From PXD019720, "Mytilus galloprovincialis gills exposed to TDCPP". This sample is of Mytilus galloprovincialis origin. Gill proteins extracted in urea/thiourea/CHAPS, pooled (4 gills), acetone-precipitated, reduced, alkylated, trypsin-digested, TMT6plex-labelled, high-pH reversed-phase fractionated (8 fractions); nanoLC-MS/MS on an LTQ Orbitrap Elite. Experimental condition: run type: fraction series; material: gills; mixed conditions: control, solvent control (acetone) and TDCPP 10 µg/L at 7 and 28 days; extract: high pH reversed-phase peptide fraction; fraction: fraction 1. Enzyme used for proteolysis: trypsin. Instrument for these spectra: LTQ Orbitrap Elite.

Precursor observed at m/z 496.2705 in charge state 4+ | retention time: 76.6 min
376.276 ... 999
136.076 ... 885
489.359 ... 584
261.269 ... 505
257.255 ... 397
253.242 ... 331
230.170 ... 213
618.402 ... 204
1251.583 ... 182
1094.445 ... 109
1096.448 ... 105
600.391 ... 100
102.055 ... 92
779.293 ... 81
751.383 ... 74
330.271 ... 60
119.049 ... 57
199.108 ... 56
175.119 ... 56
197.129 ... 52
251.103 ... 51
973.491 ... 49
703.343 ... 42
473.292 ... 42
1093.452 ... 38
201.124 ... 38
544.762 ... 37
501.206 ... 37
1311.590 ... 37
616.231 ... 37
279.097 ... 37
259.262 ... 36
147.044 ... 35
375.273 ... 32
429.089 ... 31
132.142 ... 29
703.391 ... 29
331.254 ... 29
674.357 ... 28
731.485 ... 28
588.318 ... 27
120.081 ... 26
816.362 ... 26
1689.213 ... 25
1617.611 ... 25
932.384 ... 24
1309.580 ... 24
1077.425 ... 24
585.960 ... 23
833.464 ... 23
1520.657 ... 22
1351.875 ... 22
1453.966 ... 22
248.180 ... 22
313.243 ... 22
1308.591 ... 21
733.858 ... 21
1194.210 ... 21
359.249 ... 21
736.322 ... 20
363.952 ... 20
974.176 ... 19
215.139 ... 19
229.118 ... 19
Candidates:
  YDNRDDK[TMT6plex]DLEIK[TMT6plex] (prob. 0.99)
Calculated mass: 1981.0522 Da
Mass error: +0.3 ppm
Matched intensity: 57%
Cleavages seen: 6 of 11
Protein match: SCO-spondin (MGAL_10B040589, A0A8B6DPQ0)
Position in protein: 3646-3657
Species: Mytilus galloprovincialis
Precursor neutral mass: 1981.053 Da
Stretches of unproven order: Y1-D2, N3-D6, K7-D8
Peak identities: y1 +K[TMT6plex] 376.28, y2 +I 489.36, y3 +E 618.40, y4 +L 731.49, b2 +YD 279.10, b6 779.29, b8 +K[TMT6plex]D 1251.58, y1-NH3 359.25, y3-H2O 600.39, a2 251.10, internal-DL-CO 201.12, internal-DL 229.12, internal-DK[TMT6plex] 473.29, internal-DNRD 501.21, internal-DDK[TMT6plex] 588.32, internal-DDK[TMT6plex]D 703.34, imm. E 102.06, imm. Y 136.08, cleaved tag 230.17